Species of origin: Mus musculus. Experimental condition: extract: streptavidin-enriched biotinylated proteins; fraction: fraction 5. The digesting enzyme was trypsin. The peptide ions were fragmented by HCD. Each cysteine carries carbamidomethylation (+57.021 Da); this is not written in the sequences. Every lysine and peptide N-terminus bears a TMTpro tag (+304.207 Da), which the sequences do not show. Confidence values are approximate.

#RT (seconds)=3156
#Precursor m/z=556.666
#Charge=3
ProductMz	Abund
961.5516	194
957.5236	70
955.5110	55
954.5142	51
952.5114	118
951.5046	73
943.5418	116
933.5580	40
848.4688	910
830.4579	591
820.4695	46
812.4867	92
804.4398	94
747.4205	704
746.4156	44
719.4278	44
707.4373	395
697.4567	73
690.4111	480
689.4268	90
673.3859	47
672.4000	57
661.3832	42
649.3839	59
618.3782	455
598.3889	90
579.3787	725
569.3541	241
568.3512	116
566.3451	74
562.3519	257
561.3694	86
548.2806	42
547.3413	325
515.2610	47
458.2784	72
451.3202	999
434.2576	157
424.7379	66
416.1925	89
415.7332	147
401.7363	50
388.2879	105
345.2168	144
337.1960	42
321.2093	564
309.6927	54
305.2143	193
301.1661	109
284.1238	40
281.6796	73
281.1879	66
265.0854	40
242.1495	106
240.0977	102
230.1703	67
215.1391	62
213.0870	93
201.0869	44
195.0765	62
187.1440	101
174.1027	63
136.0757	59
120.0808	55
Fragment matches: 187.14 int. TL-CO, 201.09 int. AE, 215.14 int. TL, 242.15 int. LQ, 281.68 y2-NH3^2, 305.21 intact tag, 434.26 b1, 451.32 y1, 547.34 b2, 561.37 y2-H2O, 562.35 y2-NH3, 579.38 y2, 618.38 b3, 689.43 y3-H2O, 690.41 y3-NH3, 707.44 y3, 719.43 a4, 747.42 b4, 820.47 a5, 830.46 b5-H2O, 848.47 b5, 933.56 a6, 943.54 b6-H2O, 961.55 b6
Best match: ELAETLQQK (prob. 99%)
Formula: C61[13C]14H128N14[15N]4O23 | Calculated monoisotopic mass: 1666.9751 Da | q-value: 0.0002 | Precursor neutral mass: 1666.976 Da | Order not fixed by the main ion series: none